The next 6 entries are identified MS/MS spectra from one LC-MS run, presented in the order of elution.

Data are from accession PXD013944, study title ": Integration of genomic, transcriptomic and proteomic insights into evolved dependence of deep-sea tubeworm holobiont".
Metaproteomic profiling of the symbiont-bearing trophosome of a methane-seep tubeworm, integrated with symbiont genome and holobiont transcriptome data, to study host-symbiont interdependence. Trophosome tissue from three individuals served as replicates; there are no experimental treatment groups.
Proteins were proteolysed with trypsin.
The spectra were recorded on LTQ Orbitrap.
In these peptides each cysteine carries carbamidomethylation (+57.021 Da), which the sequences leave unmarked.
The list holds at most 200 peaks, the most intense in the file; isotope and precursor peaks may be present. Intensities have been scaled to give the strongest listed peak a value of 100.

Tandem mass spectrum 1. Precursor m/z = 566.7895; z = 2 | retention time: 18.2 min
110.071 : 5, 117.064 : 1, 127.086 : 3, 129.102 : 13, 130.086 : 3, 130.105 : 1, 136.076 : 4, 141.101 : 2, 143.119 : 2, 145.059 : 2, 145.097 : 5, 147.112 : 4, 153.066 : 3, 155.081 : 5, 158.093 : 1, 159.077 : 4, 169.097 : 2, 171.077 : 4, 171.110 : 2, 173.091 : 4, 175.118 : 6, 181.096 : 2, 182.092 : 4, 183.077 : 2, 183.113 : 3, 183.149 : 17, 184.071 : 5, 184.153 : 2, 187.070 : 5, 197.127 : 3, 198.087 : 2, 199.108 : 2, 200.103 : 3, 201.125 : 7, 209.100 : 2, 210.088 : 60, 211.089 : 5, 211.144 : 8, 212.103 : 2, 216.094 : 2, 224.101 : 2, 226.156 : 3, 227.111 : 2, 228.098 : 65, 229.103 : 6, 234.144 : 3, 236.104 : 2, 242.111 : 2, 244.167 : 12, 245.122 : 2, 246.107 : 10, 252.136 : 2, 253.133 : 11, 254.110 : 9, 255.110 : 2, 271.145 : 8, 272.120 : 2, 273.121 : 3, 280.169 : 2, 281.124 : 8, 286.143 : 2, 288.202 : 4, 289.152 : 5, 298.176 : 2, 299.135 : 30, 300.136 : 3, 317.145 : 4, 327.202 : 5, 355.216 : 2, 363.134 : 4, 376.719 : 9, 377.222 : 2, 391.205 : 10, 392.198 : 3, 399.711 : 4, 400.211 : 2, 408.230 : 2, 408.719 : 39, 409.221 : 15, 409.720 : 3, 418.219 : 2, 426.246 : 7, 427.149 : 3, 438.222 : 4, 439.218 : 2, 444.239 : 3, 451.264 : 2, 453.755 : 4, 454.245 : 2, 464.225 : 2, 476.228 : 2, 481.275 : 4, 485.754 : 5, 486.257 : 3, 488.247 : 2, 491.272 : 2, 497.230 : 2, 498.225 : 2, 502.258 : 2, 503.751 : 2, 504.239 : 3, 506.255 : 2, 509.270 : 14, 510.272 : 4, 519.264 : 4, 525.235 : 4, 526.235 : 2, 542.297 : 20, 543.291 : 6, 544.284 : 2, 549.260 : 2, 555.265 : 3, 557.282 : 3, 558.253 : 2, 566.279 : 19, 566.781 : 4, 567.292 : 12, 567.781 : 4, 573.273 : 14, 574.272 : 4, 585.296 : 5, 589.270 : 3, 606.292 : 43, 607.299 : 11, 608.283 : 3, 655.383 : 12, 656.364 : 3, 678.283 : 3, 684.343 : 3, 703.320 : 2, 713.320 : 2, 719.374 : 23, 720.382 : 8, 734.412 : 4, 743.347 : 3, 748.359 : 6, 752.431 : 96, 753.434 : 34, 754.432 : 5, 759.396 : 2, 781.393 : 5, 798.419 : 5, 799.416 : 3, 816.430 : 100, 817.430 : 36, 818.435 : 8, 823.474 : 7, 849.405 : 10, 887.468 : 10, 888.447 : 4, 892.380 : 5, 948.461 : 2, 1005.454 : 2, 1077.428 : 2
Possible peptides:
  GSTAPLSQM[Oxidation]PK: 0.99
Peak identities: 147.112 = y(1), 244.167 = y(2), 391.205 = y(3), 519.264 = y(4), 606.292 = y(5), 719.374 = y(6), 816.430 = y(7), 408.719 = y(7)^2+, 887.468 = y(8), 444.239 = y(8)^2+, 145.059 = b(2), 246.107 = b(3), 317.145 = b(4), 129.102 = y(1)-18, 130.086 = y(1)-17, 226.156 = y(2)-18, 327.202 = y(3)-64, 542.297 = y(5)-64, 589.270 = y(5)-17, 655.383 = y(6)-64, 752.431 = y(7)-64, 798.419 = y(7)-18, 376.719 = y(7)-64^2+, 399.711 = y(7)-18^2+, 823.474 = y(8)-64, 485.754 = y(9)-18^2+, 228.098 = b(3)-18, 299.135 = b(4)-18, 509.270 = b(6)-18, 117.064 = a(2), 289.152 = a(4), 141.101 = AP-28 internal, 145.097 = TA-28 internal, 155.081 = TA-18 internal, 169.097 = AP internal, 173.091 = TA internal, 183.113 = LS-18 internal, 183.149 = PL-28 internal, 201.125 = LS internal, 211.144 = PL internal, 298.176 = PLS internal, 363.134 = SQM[Oxidation] internal, 573.273 = PLSQM[Oxidation] internal, 130.105 = y(1)-18 iso1, 184.153 = PL-28 internal iso1, 229.103 = b(3)-18 iso1, 300.136 = b(4)-18 iso1, 377.222 = y(7)-64^2+ iso1, 400.211 = y(7)-18^2+ iso1, 409.221 = y(7)^2+ iso1, 409.720 = y(7)^2+ iso2, 486.257 = y(9)-18^2+ iso1, 510.272 = b(6)-18 iso1, 574.272 = PLSQM[Oxidation] internal iso1, 607.299 = y(5) iso1, 720.382 = y(6) iso1, 753.434 = y(7)-64 iso1, 754.432 = y(7)-64 iso2, 799.416 = y(7)-18 iso1, 817.430 = y(7) iso1, 818.435 = y(7) iso2

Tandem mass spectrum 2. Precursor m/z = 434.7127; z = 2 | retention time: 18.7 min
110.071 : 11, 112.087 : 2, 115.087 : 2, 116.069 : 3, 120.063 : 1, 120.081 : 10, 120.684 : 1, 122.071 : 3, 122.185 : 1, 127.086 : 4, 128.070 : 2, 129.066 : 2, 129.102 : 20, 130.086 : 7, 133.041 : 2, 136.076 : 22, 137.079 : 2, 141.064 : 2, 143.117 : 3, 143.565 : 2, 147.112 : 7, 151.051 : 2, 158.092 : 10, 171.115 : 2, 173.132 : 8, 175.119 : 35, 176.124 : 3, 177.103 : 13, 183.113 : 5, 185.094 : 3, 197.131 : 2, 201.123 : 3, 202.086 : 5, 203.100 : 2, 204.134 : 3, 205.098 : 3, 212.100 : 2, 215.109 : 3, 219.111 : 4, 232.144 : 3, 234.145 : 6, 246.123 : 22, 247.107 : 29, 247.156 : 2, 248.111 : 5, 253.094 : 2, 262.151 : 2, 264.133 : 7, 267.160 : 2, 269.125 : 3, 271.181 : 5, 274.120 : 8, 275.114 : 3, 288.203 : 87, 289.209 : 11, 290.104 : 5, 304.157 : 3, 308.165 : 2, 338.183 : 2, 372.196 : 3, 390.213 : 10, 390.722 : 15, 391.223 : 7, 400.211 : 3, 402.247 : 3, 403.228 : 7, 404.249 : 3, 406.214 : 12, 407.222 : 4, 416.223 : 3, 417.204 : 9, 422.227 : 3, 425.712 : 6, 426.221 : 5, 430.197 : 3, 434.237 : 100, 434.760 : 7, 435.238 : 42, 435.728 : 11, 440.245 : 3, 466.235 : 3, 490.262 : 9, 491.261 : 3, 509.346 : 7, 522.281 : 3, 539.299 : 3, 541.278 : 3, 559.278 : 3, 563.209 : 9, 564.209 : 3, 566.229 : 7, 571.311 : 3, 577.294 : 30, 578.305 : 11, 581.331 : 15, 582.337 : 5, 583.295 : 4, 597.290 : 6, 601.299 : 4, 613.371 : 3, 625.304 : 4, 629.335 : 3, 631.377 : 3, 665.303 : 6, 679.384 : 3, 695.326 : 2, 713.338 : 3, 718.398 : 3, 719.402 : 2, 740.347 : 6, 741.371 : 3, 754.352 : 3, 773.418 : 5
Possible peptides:
  QYSSDLR: 0.99
Peak identities: 175.119 = y(1), 288.203 = y(2), 403.228 = y(3), 490.262 = y(4), 577.294 = y(5), 158.092 = y(1)-17, 559.278 = y(5)-18, 274.120 = b(2)-18, 563.209 = b(5)-18, 264.133 = a(2), 112.087 = immonium R-17, 136.076 = immonium Y, 137.079 = immonium Y iso1, 176.124 = y(1) iso1, 289.209 = y(2) iso1, 491.261 = y(4) iso1, 564.209 = b(5)-18 iso1

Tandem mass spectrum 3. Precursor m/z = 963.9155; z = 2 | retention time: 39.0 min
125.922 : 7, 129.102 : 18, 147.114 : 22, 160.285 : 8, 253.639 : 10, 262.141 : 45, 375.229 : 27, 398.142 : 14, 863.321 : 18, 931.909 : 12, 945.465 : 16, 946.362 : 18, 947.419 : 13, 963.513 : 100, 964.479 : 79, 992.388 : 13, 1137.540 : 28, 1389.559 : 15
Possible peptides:
  EGNDFYHEM[Oxidation]AEGGVLDK: 0.90
Peak identities: 147.114 = y(1), 262.141 = y(2), 375.229 = y(3), 863.321 = b(7), 992.388 = b(8), 129.102 = y(1)-18

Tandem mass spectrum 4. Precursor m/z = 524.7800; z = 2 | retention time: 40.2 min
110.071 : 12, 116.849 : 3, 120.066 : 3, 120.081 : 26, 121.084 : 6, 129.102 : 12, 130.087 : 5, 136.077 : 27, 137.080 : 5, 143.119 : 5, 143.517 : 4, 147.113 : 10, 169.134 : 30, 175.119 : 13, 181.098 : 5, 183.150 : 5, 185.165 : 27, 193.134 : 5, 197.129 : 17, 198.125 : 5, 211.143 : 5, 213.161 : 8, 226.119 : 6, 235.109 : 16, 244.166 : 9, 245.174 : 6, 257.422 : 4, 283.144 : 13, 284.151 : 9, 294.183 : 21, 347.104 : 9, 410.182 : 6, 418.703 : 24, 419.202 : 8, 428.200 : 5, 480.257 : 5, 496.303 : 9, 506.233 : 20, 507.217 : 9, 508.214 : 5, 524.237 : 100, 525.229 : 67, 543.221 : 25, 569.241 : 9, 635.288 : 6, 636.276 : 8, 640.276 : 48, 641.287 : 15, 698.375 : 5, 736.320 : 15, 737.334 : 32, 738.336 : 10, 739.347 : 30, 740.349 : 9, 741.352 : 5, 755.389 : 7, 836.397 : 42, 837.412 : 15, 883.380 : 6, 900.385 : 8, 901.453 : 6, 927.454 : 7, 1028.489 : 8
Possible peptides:
  LVPVACDFK: 0.99
Peak identities: 147.113 = y(1), 294.183 = y(2), 569.241 = y(4), 640.276 = y(5), 739.347 = y(6), 836.397 = y(7), 418.703 = y(7)^2+, 213.161 = b(2), 755.389 = b(7), 129.102 = y(1)-18, 130.087 = y(1)-17, 185.165 = a(2), 347.104 = ACD internal, 428.200 = PVAC internal, 120.081 = immonium F, 121.084 = immonium F iso1, 419.202 = y(7)^2+ iso1, 740.349 = y(6) iso1, 741.352 = y(6) iso2

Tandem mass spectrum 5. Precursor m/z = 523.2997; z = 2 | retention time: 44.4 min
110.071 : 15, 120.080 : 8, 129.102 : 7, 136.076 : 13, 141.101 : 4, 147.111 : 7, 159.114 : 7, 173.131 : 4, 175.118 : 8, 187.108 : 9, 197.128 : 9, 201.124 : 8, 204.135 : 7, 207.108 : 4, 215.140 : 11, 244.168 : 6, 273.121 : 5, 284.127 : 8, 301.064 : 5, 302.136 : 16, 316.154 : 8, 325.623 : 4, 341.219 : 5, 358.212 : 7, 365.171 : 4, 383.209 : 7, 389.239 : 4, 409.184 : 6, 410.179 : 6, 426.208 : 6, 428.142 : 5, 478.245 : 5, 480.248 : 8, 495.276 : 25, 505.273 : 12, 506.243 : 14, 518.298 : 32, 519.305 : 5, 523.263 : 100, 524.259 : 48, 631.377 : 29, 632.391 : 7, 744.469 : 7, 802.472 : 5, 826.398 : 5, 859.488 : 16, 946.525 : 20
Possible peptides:
  VSDLLGGSLGK: 0.99
Peak identities: 147.111 = y(1), 204.135 = y(2), 518.298 = y(6), 631.377 = y(7), 744.469 = y(8), 859.488 = y(9), 946.525 = y(10), 187.108 = b(2), 302.136 = b(3), 129.102 = y(1)-18, 284.127 = b(3)-18, 159.114 = a(2), 341.219 = LLGG internal, 519.305 = y(6) iso1

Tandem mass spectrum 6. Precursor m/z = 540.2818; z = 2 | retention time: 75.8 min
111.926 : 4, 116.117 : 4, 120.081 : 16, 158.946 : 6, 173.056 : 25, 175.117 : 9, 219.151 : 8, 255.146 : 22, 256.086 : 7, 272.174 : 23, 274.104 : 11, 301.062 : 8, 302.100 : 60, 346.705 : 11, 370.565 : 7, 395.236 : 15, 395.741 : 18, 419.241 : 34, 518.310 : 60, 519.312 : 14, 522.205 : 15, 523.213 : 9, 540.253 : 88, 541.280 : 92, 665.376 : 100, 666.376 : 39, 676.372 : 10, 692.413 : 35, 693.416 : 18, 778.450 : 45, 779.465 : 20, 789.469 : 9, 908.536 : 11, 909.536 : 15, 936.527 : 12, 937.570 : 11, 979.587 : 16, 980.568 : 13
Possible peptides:
  DGELFVFPR: 0.99
Peak identities: 175.117 = y(1), 272.174 = y(2), 419.241 = y(3), 518.310 = y(4), 665.376 = y(5), 778.450 = y(6), 173.056 = b(2), 302.100 = b(3), 255.146 = y(2)-17, 274.104 = a(3), 120.081 = immonium F, 519.312 = y(4) iso1, 666.376 = y(5) iso1